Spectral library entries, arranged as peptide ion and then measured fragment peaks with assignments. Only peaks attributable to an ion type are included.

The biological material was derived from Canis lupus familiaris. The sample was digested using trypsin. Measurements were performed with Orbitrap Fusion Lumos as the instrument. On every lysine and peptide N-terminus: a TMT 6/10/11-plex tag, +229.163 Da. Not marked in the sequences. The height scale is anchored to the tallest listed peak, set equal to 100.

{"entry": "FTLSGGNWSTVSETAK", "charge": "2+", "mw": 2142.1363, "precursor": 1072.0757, "mz_array": [230.17, 376.28, 478.29, 906.49, 764.44, 548.36, 377.24, 591.37, 447.31, 1051.59, 1179.61, 792.45, 349.24], "intensity_array": [100, 47, 44, 31, 28, 26, 25, 25, 17, 15, 13, 10, 10], "annotation": ["whole tag", "y1", "b2", "b7", "y5", "y3", "b1", "b3", "y2", "y8", "b9", "b6", "a1"]}
Assignment confidence: high, 99%

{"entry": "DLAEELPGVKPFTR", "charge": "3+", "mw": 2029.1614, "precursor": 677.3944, "mz_array": [1130.69, 787.40, 230.17, 658.36, 520.29, 345.20, 755.95, 529.32, 900.49, 759.41, 872.49, 175.12, 1243.77, 458.28, 611.41, 120.08], "intensity_array": [100, 70, 49, 29, 27, 27, 20, 20, 19, 18, 17, 17, 12, 11, 11, 6], "annotation": ["y8", "b5", "whole tag", "b4", "y4", "b1", "b10^2+", "b3", "b6", "a5", "a6", "y1", "y9", "b2", "int. PGVK", "imm F"]}
Assignment confidence: high, 99%

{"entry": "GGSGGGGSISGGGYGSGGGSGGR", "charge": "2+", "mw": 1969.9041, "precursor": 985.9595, "mz_array": [976.95, 1112.47, 746.36, 230.17, 1060.53, 1117.54, 1252.61, 718.37, 831.45, 1225.56, 287.19, 968.42, 859.45, 659.33, 1369.60, 158.09, 545.29, 215.11, 403.25, 1280.60], "intensity_array": [100, 96, 95, 72, 56, 52, 45, 43, 43, 43, 41, 39, 39, 38, 37, 34, 29, 27, 26, 25], "annotation": ["precursor-H2O^2+", "y14", "b8", "whole tag", "b12", "b13", "a14", "a8", "a9", "y15", "b1", "y12", "b9", "b7", "y17", "y1-NH3", "b5", "y2-NH3", "a3", "b14"]}
Assignment confidence: high, 99%

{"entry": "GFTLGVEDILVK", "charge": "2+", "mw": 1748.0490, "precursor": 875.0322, "mz_array": [1048.55, 376.28, 230.17, 535.31, 705.41, 1274.72, 475.34, 588.43, 701.51, 804.48, 1161.64, 1101.68, 648.39, 620.40, 1373.79, 406.27, 434.26, 287.19, 816.54, 933.53, 945.58, 507.31, 1214.76, 776.49, 1044.65, 358.16, 866.02], "intensity_array": [100, 66, 59, 46, 46, 40, 35, 33, 32, 27, 27, 26, 23, 22, 22, 21, 19, 19, 18, 18, 15, 11, 9, 9, 8, 6, 6], "annotation": ["b8", "y1", "whole tag", "b3", "b5", "b10", "y2", "y3", "y4", "b6", "b9", "y8", "b4", "a4", "b11", "a2", "b2", "b1", "y5", "b7", "y6", "a3", "y9", "a6", "y7", "int. EDI", "precursor-H2O^2+"]}
Assignment confidence: high, 99%

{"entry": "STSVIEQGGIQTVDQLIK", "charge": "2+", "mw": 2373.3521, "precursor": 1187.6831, "mz_array": [505.28, 604.35, 376.28, 230.17, 730.50, 717.44, 576.36, 846.48, 489.36, 1088.58, 586.34, 974.54, 1201.66, 418.25, 602.44, 317.20, 845.53, 1045.64, 713.48, 689.44, 1173.69, 390.26, 946.54, 477.29], "intensity_array": [100, 99, 89, 83, 57, 51, 46, 42, 41, 35, 32, 30, 26, 24, 21, 21, 20, 19, 17, 17, 14, 12, 11, 11], "annotation": ["b3", "b4", "y1", "whole tag", "y4", "b5", "a4", "b6", "y2", "b9", "b4-H2O", "b7", "b10", "b2", "y3", "b1", "y5", "y7", "y4-NH3", "a5", "y8", "a2", "a7", "a3"]}
Assignment confidence: high, 99%